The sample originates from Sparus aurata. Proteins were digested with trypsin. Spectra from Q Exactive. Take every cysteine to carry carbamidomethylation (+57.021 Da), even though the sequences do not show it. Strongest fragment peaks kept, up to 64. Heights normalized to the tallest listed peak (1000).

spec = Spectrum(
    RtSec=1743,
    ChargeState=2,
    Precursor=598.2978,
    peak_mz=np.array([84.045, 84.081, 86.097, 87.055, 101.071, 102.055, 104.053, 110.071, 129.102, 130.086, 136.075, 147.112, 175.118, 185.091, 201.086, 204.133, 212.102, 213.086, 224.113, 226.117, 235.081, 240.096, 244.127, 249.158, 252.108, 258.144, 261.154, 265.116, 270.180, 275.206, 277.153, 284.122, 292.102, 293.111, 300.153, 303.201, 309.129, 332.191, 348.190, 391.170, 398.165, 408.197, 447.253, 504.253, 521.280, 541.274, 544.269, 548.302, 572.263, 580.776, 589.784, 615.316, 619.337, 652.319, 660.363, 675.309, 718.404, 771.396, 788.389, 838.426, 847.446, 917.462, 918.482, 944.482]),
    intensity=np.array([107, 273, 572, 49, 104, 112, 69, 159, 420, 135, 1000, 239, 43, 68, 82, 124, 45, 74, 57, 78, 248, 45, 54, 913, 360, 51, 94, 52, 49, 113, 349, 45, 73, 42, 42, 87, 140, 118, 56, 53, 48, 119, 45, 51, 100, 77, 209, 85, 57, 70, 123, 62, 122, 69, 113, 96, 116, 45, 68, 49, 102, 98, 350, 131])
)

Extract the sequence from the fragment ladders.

The precursor sits at m/z 598.2978 with charge 2+, so the neutral mass is 1194.581 Da.

y series | from C-terminus | start H2O + H+ (19.018):
y1 147.112: +128.094 = K
y2 261.154: +114.042 = N
y3 332.191: +71.037 = A
y5 544.269: +212.078 = possibly D + P (order not shown)
y6 675.309: +131.040 = M
y7 788.389: +113.080 = L/I
y? 944.482: +156.093 = possibly R, or G + V (order not shown)
From the last y ion to the whole peptide (MH+): 251.11 = possibly H + N (order not shown)

b series | from N-terminus | start H+ (1.007):
b2 252.108: +251.101 = possibly H + N (order not shown)
b3 309.129: +57.021 = G
b4 408.197: +99.068 = V
b5 521.280: +113.083 = L/I
b6 652.319: +131.039 = M

From these steps alone: [gap 251.101]GVLM[gap 212.078]ANK. I and L are not distinguished.

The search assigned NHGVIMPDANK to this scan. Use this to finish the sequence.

NH weighs 251.102, for the gap of 251.101.
PD weighs 212.080, for the gap of 212.078.
Peptide mass: 1194.582 Da (calculated).

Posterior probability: 0.99
Ions assigned:
84.081,imm K-NH3
86.097,imm L/I
87.055,a1
104.053,imm M
110.071,imm H
129.102,y1-H2O
130.086,y1-NH3
147.112,y1
224.113,a2
235.081,b2-NH3
244.127,y2-NH3
252.108,b2
261.154,y2
270.180,GVI internal
284.122,PDA internal
292.102,b3-NH3
309.129,b3
332.191,y3
391.170,b4-NH3
398.165,PDAN internal
408.197,b4
504.253,b5-NH3
521.280,b5
541.274,y10²⁺
544.269,y5
589.784,precursor-NH3²⁺
652.319,b6
675.309,y6
788.389,y7
944.482,y9